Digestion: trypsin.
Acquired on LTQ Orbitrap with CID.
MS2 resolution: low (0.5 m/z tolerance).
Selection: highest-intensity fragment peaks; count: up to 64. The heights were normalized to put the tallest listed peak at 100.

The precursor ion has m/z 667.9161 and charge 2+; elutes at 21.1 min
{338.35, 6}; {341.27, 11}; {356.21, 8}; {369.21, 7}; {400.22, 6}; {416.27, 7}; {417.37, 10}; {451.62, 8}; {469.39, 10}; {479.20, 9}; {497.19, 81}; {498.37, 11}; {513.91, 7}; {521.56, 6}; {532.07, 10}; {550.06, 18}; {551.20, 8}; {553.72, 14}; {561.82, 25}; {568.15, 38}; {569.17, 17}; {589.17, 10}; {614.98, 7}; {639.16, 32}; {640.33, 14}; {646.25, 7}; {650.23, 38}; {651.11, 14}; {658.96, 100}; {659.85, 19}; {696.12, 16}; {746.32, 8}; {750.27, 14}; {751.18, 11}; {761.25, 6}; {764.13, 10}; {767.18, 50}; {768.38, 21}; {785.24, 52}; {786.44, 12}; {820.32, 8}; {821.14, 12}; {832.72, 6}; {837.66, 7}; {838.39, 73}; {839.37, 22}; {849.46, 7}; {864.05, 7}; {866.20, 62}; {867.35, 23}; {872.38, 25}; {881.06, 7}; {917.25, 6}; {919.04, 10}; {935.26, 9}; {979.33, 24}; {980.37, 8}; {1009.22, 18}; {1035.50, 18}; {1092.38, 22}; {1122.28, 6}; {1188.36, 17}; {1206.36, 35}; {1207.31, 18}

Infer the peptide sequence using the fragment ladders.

The precursor, m/z 667.9161 with charge state 2+, has neutral mass 1333.818 Da.

Reading the y ions from the C-terminus, with water plus a proton (19.018) as the start:
y? 400.22: +381.20 = an unread stretch
y? 497.19: +96.97 = P
y? 639.16: +141.97 = possibly A + A
y? 767.18: +128.02 = K/Q
y? 866.20: +99.02 = V
y? 979.33: +113.13 = L/I
y? 1092.38: +113.05 = L/I
y? 1206.36: +113.98 = N
End of the y ladder to MH+: 128.46 = K/Q

b ladder from the N-terminus, baseline proton = 1.007:
b? 356.21: +355.20 = an unread stretch
b? 696.12: +339.91 = an unread stretch
b? 838.39: +142.27 = possibly A + A
b? 935.26: +96.87 = P
b? 1188.36: +253.10 = a gap that could be P + R
What remains between the final b ion and the whole peptide (MH+, less water)? 128.45 = K/Q

Together the steps give (K/Q)NLLV(K/Q)[gap 142.27]P[gap 253.10](K/Q), with each open stretch written as its mass. L is written for L/I.

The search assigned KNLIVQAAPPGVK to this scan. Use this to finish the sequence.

142.27 = AA (calculated 142.074)
253.10 = PGV (calculated 253.143)
Total: 1333.808 Da calculated, 1333.818 Da from the precursor.

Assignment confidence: very strong, 99%
Assignments: 400.22 y4, 497.19 y5, 639.16 y7, 767.18 y8, 866.20 y9, 979.33 y10, 1092.38 y11, 1206.36 y12, 356.21 b3, 696.12 b6, 838.39 b8, 935.26 b9, 1188.36 b12, 479.20 y5-H2O, 550.06 b5-H2O, 820.32 b8-H2O, 821.14 b8-NH3, 917.25 b9-H2O, 568.15 y6 or b5, 750.27 b7-NH3 or y8-NH3, 658.96 precursor-H2O++, 498.37 y5 isotope, 640.33 y7 isotope, 768.38 y8 isotope, 839.37 b8 isotope, 867.35 y9 isotope, 980.37 y10 isotope, 1207.31 y12 isotope